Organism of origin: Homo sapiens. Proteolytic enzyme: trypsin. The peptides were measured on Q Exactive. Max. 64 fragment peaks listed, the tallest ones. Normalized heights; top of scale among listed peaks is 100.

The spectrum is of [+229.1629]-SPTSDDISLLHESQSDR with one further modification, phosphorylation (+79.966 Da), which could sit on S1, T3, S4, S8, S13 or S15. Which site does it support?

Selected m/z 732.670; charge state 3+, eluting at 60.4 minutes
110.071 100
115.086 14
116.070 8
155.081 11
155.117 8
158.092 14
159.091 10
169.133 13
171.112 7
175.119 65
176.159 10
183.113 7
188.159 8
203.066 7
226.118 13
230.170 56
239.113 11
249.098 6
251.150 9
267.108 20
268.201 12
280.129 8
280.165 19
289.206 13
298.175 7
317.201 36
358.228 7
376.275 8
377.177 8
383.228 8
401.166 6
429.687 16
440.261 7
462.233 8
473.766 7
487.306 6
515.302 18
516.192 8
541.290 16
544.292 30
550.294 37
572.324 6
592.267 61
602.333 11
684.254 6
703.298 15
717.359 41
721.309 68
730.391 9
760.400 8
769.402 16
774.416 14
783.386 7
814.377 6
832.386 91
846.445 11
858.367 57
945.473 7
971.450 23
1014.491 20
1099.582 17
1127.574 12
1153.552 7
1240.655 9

The peptide is [+229.1629]-SPTSDDIS[+79.9663]LLHESQSDR; the site is S8. Evidence: b4 at 602.333, b5 at 717.359 and b6 at 832.386. Fits S8. Does not fit S4. Putting the modification on S8 matches b3 at 515.302, b5 at 717.359 and b6 at 832.386; putting it on T3 does not. Ion evidence (y5 at 592.267, y6 at 721.309 and y7 at 858.367) fits S8, not S13.

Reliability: 99%
Identified fragments: 110.07 [H immonium], 158.09 [y1-NH3], 175.12 [y1], 203.07 [internal-SD], 230.17 [intact tag], 239.11 [internal-HE-CO], 249.10 [internal-HE-H2O], 251.15 [internal-LH], 267.11 [internal-HE], 289.21 [a1], 317.20 [b1], 377.18 [y3], 401.17 [internal-PTSD], 429.69 [y7^2], 487.31 [a3], 515.30 [b3], 516.19 [internal-PTSDD], 592.27 [y5], 602.33 [b4], 703.30 [y6-H2O], 717.36 [b5], 721.31 [y6], 814.38 [b6-H2O], 832.39 [b6], 858.37 [y7], 945.47 [b7], 971.45 [y8], 1014.49 [b8-H3PO4], 1127.57 [b9-H3PO4], 1153.55 [y10-H3PO4], 1240.66 [b10-H3PO4]